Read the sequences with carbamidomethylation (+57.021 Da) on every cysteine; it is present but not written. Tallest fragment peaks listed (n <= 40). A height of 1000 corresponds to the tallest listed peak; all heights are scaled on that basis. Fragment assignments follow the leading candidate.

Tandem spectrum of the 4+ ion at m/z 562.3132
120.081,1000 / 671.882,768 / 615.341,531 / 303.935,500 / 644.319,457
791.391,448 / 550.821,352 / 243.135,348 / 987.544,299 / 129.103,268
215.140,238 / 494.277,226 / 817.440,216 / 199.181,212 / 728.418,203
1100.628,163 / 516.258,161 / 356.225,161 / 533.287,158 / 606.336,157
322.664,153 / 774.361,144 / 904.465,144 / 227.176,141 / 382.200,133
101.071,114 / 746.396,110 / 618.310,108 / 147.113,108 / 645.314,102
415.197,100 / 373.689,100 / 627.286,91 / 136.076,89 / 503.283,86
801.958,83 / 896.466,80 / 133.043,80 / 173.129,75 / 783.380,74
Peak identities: 147.113 y1 +K; 503.283 y4 +DQL; 618.310 y5 +D; 746.396 y6 +K; 817.440 y7 +A; 987.544 y9 +GL; 494.277 y9++; 1100.628 y10 +I; 550.821 y10++; 615.341 y11++ +E; 671.882 y12++ +I; 728.418 y13++ +L; 801.958 y14++ +F; 356.225 b3 +KNI; 516.258 b4 +C; 644.319 b5 +Q; 322.664 b5++; 791.391 b6 +F; 904.465 b7 +L; 129.103 y1-H2O; 606.336 y11-H2O++; 627.286 b5-NH3; 774.361 b6-NH3; 199.181 int(LI-CO); 215.140 int(IE-CO); 227.176 int(LI); 243.135 int(IE); 101.071 imm. Q; 120.081 imm. F; 133.043 imm. C(cam)
Best match: KNICQFLIEIGLAKDDQLK
ID confidence: near certain, 99%
Also possible: none
PTMs: only the fixed ones
Monoisotopic mass: 2245.2140 Da
Share of listed intensity explained: 84%
Precursor neutral mass: 2245.224 Da
Order not shown by the fragments: K1-I3, G11-L12, D16-L18

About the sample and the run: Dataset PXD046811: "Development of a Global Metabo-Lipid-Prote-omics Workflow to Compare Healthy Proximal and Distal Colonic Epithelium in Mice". The biological source of the sample is Mus musculus. Recorded for this sample: genotype: wild type; health: healthy. Protease used: trypsin. The fragmentation method was HCD, and the measurements were made on Q Exactive HF-X.